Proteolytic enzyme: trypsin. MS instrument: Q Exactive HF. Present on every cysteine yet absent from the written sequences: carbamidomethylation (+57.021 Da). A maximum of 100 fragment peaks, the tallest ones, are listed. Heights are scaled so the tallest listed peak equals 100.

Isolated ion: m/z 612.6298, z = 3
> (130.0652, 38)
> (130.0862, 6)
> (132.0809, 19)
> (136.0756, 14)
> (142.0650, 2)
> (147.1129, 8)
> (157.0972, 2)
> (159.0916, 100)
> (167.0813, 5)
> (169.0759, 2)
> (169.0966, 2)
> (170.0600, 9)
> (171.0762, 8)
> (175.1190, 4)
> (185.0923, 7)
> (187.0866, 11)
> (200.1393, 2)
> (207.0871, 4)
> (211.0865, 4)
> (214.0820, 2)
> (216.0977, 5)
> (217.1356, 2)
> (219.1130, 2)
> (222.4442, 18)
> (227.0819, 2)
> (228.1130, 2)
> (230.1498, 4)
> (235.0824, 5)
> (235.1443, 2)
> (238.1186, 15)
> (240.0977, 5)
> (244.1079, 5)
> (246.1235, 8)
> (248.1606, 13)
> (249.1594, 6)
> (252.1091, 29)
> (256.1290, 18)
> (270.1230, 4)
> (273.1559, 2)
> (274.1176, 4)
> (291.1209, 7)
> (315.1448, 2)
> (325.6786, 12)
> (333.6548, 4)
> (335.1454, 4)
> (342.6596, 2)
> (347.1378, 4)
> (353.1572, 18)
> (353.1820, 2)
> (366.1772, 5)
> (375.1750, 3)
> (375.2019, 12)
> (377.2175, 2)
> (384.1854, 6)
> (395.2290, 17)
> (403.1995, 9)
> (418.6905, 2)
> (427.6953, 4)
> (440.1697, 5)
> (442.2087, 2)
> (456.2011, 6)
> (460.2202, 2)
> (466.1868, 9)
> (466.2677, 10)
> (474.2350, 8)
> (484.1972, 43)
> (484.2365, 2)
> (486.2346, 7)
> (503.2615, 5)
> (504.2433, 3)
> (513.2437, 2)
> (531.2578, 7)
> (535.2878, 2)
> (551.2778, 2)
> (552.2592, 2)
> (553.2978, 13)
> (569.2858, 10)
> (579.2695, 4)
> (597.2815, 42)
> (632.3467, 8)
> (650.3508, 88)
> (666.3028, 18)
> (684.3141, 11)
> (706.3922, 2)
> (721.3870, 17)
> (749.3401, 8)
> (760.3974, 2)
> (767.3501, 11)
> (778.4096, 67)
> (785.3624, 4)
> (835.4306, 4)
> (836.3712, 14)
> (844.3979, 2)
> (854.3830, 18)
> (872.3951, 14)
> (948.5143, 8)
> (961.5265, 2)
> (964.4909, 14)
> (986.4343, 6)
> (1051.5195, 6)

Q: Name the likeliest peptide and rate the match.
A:
1. HNTMISTSWGAPSAFTK, probability 0.99

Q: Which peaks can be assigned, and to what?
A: 130.0862: y1-NH3 | 147.1129: y1 | 157.0972: int(PS-CO) | 159.0916: imm W | 167.0813: int(PS-H2O) | 169.0966: int(AP) | 185.0923: int(PS) | 216.0977: int(NT) | 219.1130: int(AF) | 230.1498: y2-H2O | 235.0824: b2-NH3 | 238.1186: int(APS-H2O) | 244.1079: int(WG) | 246.1235: int(SW-CO) | 248.1606: y2 | 252.1091: b2 | 256.1290: int(APS) | 274.1176: int(SW) | 315.1448: int(WGA) | 325.6786: y6++ | 333.6548: b6-H2O++ | 335.1454: b3-H2O | 342.6596: b6++ | 347.1378: int(NTM) | 353.1572: b3 | 377.2175: y3-H2O | 395.2290: y3 | 403.1995: int(PSAF) | 427.6953: b8-H2O++ | 456.2011: a4 | 460.2202: int(NTMI) | 466.1868: b4-H2O | 466.2677: y4 | 474.2350: y9-NH3++ | 484.1972: b4 | 504.2433: int(PSAFT) | 535.2878: y5-H2O | 553.2978: y5 | 569.2858: a5 | 579.2695: b5-H2O | 597.2815: b5 | 632.3467: y6-H2O | 650.3508: y6 | 666.3028: b6-H2O | 684.3141: b6 | 721.3870: y7 | 760.3974: y8-H2O | 767.3501: b7-H2O | 778.4096: y8 | 785.3624: b7 | 844.3979: a8 | 854.3830: b8-H2O | 872.3951: b8 | 964.4909: y9 | 1051.5195: y10

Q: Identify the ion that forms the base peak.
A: m/z 159.0916 is labelled imm W, which refers to the immonium ion of tryptophan.

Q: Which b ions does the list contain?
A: b2, b3, b4, b5, b6, b7 and b8.